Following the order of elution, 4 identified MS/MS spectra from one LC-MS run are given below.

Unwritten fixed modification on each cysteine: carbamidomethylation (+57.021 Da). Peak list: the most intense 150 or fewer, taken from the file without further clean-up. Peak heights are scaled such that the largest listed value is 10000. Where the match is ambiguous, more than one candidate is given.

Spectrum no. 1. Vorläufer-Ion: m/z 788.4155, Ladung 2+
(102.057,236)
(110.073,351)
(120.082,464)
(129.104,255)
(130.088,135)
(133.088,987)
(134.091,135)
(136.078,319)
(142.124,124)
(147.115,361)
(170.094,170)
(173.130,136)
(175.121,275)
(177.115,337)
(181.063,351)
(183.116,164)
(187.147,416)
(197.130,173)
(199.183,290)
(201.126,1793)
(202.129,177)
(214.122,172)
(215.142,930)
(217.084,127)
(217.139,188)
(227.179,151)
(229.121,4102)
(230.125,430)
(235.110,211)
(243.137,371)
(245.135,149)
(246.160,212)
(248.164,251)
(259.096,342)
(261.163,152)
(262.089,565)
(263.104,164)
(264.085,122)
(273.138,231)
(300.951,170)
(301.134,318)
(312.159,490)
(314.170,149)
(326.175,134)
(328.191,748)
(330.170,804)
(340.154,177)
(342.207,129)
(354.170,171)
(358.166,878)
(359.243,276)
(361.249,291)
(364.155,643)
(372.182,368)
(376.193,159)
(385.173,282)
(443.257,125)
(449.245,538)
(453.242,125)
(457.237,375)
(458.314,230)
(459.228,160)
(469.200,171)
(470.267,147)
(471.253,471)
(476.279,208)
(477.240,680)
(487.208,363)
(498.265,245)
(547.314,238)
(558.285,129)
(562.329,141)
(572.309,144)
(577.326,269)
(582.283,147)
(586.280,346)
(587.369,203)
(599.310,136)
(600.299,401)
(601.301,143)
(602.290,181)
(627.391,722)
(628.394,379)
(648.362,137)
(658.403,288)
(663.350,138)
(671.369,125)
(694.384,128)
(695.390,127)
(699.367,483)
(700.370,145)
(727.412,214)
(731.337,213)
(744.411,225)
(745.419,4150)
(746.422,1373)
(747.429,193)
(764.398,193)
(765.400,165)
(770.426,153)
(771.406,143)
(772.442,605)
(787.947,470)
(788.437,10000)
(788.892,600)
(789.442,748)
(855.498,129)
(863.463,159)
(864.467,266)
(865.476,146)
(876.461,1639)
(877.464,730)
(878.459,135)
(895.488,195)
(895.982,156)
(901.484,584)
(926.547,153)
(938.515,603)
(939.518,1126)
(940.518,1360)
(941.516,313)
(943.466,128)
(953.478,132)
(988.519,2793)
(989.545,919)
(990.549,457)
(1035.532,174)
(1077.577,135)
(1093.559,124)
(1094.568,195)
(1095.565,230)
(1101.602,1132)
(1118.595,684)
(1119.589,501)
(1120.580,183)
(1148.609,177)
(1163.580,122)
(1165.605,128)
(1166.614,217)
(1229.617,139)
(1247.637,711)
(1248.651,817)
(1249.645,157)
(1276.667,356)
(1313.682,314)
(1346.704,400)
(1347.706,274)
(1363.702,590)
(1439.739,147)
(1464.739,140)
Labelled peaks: 147.115 is y(1) +K, 248.164 is y(2) +T, 361.249 is y(3) +L, 476.279 is y(4) +D, 577.326 is y(5) +T, 648.362 is y(6) +A, 745.419 is y(7) +P, 876.461 is y(8) +M, 989.545 is y(9) +L, 1118.595 is y(10) +E, 1247.637 is y(11) +E, 1346.704 is y(12) +V, 229.121 is b(2) +VE, 328.191 is b(3) +V, 457.237 is b(4) +E, 586.280 is b(5) +E, 699.367 is b(6) +L, 129.104 is y(1)-H2O, 130.088 is y(1)-NH3, 727.412 is y(7)-H2O, 1229.617 is y(11)-H2O, 201.126 is a(2), 558.285 is a(5), 671.369 is a(6), 312.159 is internal TDL-H2O, 330.170 is internal TDL, 340.154 is internal EVE-H2O, 354.170 is internal EEL-H2O, 358.166 is internal EVE, 372.182 is internal EEL, 471.253 is internal VEEL, 487.208 is internal EVEE, 498.265 is internal PATDL, 599.310 is internal PATDLT, 102.057 is Imm-E, 202.129 is a(2) isotope, 230.125 is b(2) isotope, 700.370 is b(6) isotope, 746.422 is y(7) isotope, 747.429 is y(7) 2nd isotope, 877.464 is y(8) isotope, 990.549 is y(9) isotope, 1119.589 is y(10) isotope, 1248.651 is y(11) isotope, 1249.645 is y(11) 2nd isotope, 1347.706 is y(12) isotope
Top hit: VEVEELMPATDLTK at M+1
Reliability: firm, 99%
Formula: C68H115N15O25S
Monoisotopic mass: 1573.7909 Da
Backbone bonds with an ion: 12 of 13
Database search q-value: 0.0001
Source protein: Endonuclease MutS2 (mutS2, A0AAW9JPK1)
Protein's organism: Carnobacterium maltaromaticum

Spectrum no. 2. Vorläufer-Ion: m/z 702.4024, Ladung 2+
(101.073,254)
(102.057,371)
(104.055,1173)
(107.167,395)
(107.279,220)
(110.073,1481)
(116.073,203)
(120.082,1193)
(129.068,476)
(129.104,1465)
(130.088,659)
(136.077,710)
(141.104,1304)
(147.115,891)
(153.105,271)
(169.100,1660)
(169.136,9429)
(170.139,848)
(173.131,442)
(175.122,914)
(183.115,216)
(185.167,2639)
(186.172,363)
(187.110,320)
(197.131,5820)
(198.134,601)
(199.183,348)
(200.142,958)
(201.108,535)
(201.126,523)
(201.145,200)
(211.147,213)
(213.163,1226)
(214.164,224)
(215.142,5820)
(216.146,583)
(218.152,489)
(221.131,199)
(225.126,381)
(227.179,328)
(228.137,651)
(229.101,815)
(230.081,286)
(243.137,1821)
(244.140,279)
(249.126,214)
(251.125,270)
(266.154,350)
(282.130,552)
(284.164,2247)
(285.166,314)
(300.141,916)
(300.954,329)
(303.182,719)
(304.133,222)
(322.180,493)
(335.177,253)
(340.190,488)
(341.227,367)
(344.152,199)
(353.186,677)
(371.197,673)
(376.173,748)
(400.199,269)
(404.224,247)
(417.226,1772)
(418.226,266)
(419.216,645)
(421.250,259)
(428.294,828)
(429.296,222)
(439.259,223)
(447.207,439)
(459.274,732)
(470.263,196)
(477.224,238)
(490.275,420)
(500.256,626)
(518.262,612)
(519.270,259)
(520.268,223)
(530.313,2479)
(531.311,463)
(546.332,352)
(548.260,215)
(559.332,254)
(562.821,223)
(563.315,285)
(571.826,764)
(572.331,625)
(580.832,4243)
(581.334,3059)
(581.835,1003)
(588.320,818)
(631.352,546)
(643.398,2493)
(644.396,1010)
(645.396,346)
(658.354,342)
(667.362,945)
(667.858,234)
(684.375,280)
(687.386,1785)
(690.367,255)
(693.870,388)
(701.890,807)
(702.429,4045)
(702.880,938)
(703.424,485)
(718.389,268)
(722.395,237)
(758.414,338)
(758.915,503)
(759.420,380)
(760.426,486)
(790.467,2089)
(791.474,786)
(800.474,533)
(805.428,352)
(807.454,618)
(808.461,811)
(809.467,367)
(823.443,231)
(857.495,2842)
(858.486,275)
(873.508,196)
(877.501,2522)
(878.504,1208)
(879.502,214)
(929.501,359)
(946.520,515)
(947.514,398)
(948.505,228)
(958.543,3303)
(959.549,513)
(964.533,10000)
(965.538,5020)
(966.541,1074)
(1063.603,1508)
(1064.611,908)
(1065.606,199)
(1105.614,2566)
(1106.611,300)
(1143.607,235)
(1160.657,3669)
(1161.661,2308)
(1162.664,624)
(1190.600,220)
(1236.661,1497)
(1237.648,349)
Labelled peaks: 175.122 is y(1) +R, 303.182 is y(2) +Q, 417.226 is y(3) +N, 530.313 is y(4) +I, 643.398 is y(5) +I, 790.467 is y(6) +F, 877.501 is y(7) +S, 964.533 is y(8) +S, 1063.603 is y(9) +V, 1160.657 is y(10) +P, 580.832 is y(10) 2+, 243.137 is b(2) +EI, 340.190 is b(3) +P, 439.259 is b(4) +V, 400.199 is y(3)-NH3, 946.520 is y(8)-H2O, 571.826 is y(10)-H2O 2+, 225.126 is b(2)-H2O, 322.180 is b(3)-H2O, 421.250 is b(4)-H2O, 102.057 is a(1), 215.142 is a(2), 266.154 is internal PVS-H2O, 284.164 is internal PVS, 371.197 is internal PVSS, 631.352 is internal PVSSFI, 101.073 is Imm-Q, 120.082 is Imm-F, 216.146 is a(2) isotope, 244.140 is b(2) isotope, 285.166 is internal PVS isotope, 418.226 is y(3) isotope, 572.331 is y(10)-H2O 2+ isotope, 581.334 is y(10) 2+ isotope, 581.835 is y(10) 2+ 2nd isotope, 644.396 is y(5) isotope, 645.396 is y(5) 2nd isotope, 791.474 is y(6) isotope, 878.504 is y(7) isotope, 879.502 is y(7) 2nd isotope, 965.538 is y(8) isotope, 966.541 is y(8) 2nd isotope, 1064.611 is y(9) isotope, 1065.606 is y(9) 2nd isotope, 1161.661 is y(10) isotope, 1162.664 is y(10) 2nd isotope
Top hit: EIPVSSFIINQR at M+1
Reliability: firm, 99%
Formula: C63H103N17O19
Monoisotopic mass: 1401.7616 Da
Backbone bonds with an ion: 10 of 11
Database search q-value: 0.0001
Source protein: Rrf2 family transcriptional regulator (RAK27_01970, A0AAW9K538)
Protein's organism: Carnobacterium maltaromaticum

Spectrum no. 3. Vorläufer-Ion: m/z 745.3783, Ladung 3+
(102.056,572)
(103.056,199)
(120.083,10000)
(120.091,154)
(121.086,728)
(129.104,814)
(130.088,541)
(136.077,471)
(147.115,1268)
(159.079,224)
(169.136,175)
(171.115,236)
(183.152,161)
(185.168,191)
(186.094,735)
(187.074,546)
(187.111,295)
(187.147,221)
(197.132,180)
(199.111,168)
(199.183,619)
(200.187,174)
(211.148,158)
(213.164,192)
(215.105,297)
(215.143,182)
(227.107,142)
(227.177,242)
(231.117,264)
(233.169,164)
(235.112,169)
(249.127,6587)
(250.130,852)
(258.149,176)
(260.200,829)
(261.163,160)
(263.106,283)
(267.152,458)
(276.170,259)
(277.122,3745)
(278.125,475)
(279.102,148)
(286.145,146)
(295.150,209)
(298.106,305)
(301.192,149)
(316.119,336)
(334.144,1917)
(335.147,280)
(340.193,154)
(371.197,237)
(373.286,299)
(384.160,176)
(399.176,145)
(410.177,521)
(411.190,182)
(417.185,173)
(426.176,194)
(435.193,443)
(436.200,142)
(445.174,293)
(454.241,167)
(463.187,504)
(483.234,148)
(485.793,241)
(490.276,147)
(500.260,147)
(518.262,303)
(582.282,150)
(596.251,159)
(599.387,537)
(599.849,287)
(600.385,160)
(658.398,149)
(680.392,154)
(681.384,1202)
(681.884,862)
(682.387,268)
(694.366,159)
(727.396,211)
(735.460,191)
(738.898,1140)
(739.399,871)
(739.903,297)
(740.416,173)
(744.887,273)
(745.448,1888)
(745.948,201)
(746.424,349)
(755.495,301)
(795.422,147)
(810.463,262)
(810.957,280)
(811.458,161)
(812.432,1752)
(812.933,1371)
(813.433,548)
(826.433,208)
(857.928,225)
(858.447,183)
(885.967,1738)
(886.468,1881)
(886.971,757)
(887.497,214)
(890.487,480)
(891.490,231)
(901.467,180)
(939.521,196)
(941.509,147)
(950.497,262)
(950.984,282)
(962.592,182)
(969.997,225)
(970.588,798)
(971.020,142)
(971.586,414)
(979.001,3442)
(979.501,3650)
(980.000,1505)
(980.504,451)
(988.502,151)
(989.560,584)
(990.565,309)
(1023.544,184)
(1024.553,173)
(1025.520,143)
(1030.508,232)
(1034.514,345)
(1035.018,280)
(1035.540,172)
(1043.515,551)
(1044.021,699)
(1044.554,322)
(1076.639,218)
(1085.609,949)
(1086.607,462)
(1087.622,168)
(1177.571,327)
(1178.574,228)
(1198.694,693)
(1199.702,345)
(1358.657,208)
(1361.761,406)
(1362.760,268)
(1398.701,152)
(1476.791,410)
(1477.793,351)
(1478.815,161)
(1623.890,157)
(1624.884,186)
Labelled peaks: 147.115 is y(1) +K, 260.200 is y(2) +L, 373.286 is y(3) +I, 187.147 is y(3) 2+, 599.387 is y(5) +PE, 755.495 is y(6) +R, 970.588 is y(8) +SQ, 485.793 is y(8) 2+, 1085.609 is y(9) +D, 1198.694 is y(10) +L, 599.849 is y(10) 2+, 1361.761 is y(11) +Y, 681.384 is y(11) 2+, 1476.791 is y(12) +D, 738.898 is y(12) 2+, 812.432 is y(13) 2+ +F, 885.967 is y(14) 2+ +F, 950.497 is y(15) 2+ +E, 979.001 is y(16) 2+ +G, 1043.515 is y(17) 2+ +E, 277.122 is b(2) +FE, 334.144 is b(3) +G, 463.187 is b(4) +E, 129.104 is y(1)-H2O, 130.088 is y(1)-NH3, 969.997 is y(16)-H2O 2+, 1034.514 is y(17)-H2O 2+, 445.174 is b(4)-H2O, 249.127 is a(2), 435.193 is a(4), 159.079 is internal EG-CO, 187.074 is internal EG, 199.111 is internal PE-CO, 199.183 is internal IL-CO, 227.107 is internal PE, 227.177 is internal IL, 235.112 is internal FD-CO, 263.106 is internal FD, 267.152 is internal FF-CO, 279.102 is internal DY, 295.150 is internal FF, 298.106 is internal EGE-H2O, 316.119 is internal EGE, 340.193 is internal PEI, 410.177 is internal FFD, 102.056 is Imm-E, 120.083 is Imm-F, 136.077 is Imm-Y, 121.086 is Imm-F isotope, 200.187 is internal IL-CO isotope, 250.130 is a(2) isotope, 278.125 is b(2) isotope, 335.147 is b(3) isotope, 436.200 is a(4) isotope, 600.385 is y(5) isotope, 681.884 is y(11) 2+ isotope, 682.387 is y(11) 2+ 2nd isotope, 739.399 is y(12) 2+ isotope, 739.903 is y(12) 2+ 2nd isotope, 812.933 is y(13) 2+ isotope, 813.433 is y(13) 2+ 2nd isotope, 886.468 is y(14) 2+ isotope, 886.971 is y(14) 2+ 2nd isotope, 971.586 is y(8) isotope, 979.501 is y(16) 2+ isotope, 980.000 is y(16) 2+ 2nd isotope, 980.504 is y(16) 2+ 3rd isotope, 1035.018 is y(17)-H2O 2+ isotope, 1044.021 is y(17) 2+ isotope, 1086.607 is y(9) isotope, 1199.702 is y(10) isotope, 1362.760 is y(11) isotope, 1477.793 is y(12) isotope
Top hit: FEGEFFDYLDSQRPEILK at M+1
Reliability: firm, 99%
Formula: C104H149N23O32
Monoisotopic mass: 2232.0739 Da
Backbone bonds with an ion: 15 of 17
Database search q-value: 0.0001
Source protein: ATP synthase subunit alpha (atpA, A0AAW9K0G7)
Protein's organism: Carnobacterium maltaromaticum

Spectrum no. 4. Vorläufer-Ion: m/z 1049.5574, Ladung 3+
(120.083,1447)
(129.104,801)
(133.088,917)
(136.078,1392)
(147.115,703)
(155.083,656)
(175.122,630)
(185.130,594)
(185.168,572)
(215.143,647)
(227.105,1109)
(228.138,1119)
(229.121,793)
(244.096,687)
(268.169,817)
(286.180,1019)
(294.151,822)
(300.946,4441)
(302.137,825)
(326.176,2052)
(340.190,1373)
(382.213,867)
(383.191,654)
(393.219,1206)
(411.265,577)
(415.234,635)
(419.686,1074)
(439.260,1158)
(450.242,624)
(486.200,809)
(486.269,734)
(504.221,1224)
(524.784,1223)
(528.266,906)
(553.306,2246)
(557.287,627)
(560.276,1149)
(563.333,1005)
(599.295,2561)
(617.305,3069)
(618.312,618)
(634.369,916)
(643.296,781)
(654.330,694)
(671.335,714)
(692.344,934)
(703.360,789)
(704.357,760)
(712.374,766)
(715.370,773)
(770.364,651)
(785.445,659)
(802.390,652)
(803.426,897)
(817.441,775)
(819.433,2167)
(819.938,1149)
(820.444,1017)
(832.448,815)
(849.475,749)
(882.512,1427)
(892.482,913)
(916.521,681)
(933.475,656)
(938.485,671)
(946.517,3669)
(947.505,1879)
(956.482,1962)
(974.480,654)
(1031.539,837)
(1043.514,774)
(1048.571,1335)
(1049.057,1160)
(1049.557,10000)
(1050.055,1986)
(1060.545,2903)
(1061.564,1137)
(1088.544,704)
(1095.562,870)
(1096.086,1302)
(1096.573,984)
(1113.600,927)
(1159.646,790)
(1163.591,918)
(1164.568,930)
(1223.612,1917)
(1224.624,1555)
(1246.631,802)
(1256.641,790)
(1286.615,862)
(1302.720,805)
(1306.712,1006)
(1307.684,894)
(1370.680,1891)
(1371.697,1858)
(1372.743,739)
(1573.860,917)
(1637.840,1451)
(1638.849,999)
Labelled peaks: 147.115 is y(1) +K, 294.151 is y(2) +M[+15.9949], 393.219 is y(3) +V, 563.333 is y(5) +GL, 634.369 is y(6) +A, 946.517 is y(9) +PSQ, 1060.545 is y(10) +N, 1223.612 is y(11) +Y, 1370.680 is y(12) +F, 1637.840 is y(15) +PGL, 819.433 is y(15) 2+, 1095.562 is y(20) 2+, 504.221 is b(5), 617.305 is b(6) +L, 956.482 is b(9) +PEI, 129.104 is y(1)-H2O, 882.512 is y(9)-CH4SO, 1256.641 is y(23)-NH3 2+, 486.200 is b(5)-H2O, 599.295 is b(6)-H2O, 938.485 is b(9)-H2O, 1043.514 is parent-NH3 3+, 268.169 is internal PGL, 302.137 is internal ATE, 326.176 is internal PVE, 340.190 is internal LPE, 382.213 is internal INPG, 415.234 is internal PGLF, 439.260 is internal EIPV, 553.306 is internal PVEIN, 692.344 is internal PGLFYN, 120.083 is Imm-F, 136.078 is Imm-Y, 618.312 is b(6) isotope, 819.938 is y(15) 2+ isotope, 820.444 is y(15) 2+ 2nd isotope, 1224.624 is y(11) isotope, 1638.849 is y(15) isotope
Top hit: MATEALPEIPVEINPGLFYNPSQAGLVM[+15.9949]K at M+1
Reliability: good, 85%
Formula: C142H225N33O43S2
Monoisotopic mass: 3144.5875 Da
Backbone bonds with an ion: 13 of 28
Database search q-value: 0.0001
Source protein: Transporter substrate-binding domain-containing protein (RAK27_02715, A0AAW9K2A5)
Protein's organism: Carnobacterium maltaromaticum

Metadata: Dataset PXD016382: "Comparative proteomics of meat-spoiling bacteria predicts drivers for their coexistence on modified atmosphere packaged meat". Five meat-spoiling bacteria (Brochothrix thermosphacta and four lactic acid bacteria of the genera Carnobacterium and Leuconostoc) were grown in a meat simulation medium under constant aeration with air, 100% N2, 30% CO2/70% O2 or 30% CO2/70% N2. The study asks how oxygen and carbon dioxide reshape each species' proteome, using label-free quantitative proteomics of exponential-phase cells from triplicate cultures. Recorded for this sample: material: bacterial cells; medium: meat simulation medium; time: exponential growth phase. Peptides were produced with trypsin as the protease. Spectra were acquired by HCD fragmentation; the instrument was Q Exactive HF-X.